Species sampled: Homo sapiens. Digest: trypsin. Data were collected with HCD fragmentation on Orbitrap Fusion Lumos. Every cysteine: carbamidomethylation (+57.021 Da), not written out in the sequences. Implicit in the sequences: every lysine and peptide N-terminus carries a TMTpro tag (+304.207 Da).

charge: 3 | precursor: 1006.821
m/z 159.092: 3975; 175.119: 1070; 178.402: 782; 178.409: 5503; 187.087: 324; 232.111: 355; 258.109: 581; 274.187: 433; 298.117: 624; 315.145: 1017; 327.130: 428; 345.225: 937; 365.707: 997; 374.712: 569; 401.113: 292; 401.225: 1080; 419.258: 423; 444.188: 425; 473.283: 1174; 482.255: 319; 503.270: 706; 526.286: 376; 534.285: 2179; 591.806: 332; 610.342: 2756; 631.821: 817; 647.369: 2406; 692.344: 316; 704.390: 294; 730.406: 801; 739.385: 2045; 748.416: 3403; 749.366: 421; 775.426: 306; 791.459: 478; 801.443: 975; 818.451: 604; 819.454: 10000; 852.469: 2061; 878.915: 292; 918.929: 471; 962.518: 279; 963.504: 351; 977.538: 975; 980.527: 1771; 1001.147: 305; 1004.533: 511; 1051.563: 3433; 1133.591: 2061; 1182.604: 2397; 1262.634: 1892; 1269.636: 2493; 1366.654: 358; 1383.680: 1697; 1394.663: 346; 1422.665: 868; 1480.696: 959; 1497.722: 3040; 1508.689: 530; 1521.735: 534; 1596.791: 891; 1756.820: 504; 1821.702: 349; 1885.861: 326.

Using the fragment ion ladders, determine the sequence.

Precursor m/z 1006.821, charge 3+, neutral mass 3017.441 Da.

y fragments, read from the C-terminus, starting with one water and one proton (19.018):
y1 175.119: +156.101 = R
y2 274.187: +99.068 = V
y3 345.225: +71.038 = A
y4 473.283: +128.058 = Q
y5 610.342: +137.059 = H
y6 739.385: +129.043 = E
y7 852.469: +113.084 = L/I
y8 980.527: +128.058 = Q
y9 1051.563: +71.036 = A
y10 1182.604: +131.041 = M
y11 1269.636: +87.032 = S
y12 1383.680: +114.044 = N
y13 1497.722: +114.042 = N
y14 1596.791: +99.069 = V
y15 1756.820: +160.029 = C(+57.02)
y16 1885.861: +129.041 = E
Beyond the last y ion, up to the whole peptide (MH+): 1132.59 = a gap that this step does not resolve

We read the b series from the N-terminus, starting from a proton (1.007):
b1 419.258: +418.251 = N with the terminal +304.21
b2 534.285: +115.027 = D
b3 647.369: +113.084 = L/I
b4 748.416: +101.047 = T
b5 819.454: +71.038 = A
b7 1133.591: +314.137 = maybe Q + W; order not shown
b8 1262.634: +129.043 = E
b9 1422.665: +160.031 = C(+57.02)
b10 1521.735: +99.070 = V

Putting the steps together: NDLTA(314.137 Da)ECVNNSMAQLEHQAVR. This is not a full sequence. I and L are not distinguished.

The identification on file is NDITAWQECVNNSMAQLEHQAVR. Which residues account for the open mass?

314.137: WQ, 314.138 by calculation
Whole peptide: calculated 3017.441 Da, measured 3017.441.

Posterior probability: 99%
Ion assignments: y(1) (175.119), y(2) (274.187), y(3) (345.225), y(4) (473.283), y(5) (610.342), y(6) (739.385), y(7) (852.469), y(8) (980.527), y(9) (1051.563), y(9)++ (526.286), y(10) (1182.604), y(10)++ (591.806), y(11) (1269.636), y(12) (1383.680), y(12)++ (692.344), y(13) (1497.722), y(13)++ (749.366), y(14) (1596.791), y(15) (1756.820), y(15)++ (878.915), y(16) (1885.861), b(1) (419.258), b(2) (534.285), b(3) (647.369), b(4) (748.416), b(5) (819.454), b(7) (1133.591), b(8) (1262.634), b(9) (1422.665), b(10) (1521.735), y(8)-H2O (962.518), y(8)-NH3 (963.504), y(8)-NH3++ (482.255), y(12)-NH3 (1366.654), y(13)-NH3 (1480.696), b(4)-H2O (730.406), b(5)-H2O (801.443), a(5) (791.459), a(9) (1394.663), precursor-NH3+++ (1001.147), QE internal (258.109), WQ internal (315.145), WQE internal (444.188), W immonium (159.092)